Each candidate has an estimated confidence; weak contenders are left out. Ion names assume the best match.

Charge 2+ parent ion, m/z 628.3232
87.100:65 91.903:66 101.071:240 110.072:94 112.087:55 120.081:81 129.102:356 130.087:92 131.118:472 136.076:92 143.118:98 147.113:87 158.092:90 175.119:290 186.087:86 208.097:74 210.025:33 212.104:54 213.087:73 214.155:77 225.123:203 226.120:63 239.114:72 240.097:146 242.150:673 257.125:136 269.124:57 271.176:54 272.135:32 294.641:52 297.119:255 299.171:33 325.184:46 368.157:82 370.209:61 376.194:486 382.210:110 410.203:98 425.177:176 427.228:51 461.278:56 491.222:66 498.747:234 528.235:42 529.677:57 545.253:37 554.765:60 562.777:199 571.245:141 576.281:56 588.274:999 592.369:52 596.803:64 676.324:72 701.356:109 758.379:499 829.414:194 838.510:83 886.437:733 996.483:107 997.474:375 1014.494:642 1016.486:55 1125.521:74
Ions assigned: nothing assigned
Candidate: unknown

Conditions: Protease: trypsin. MS/MS on Q Exactive HF, fragmentation by HCD.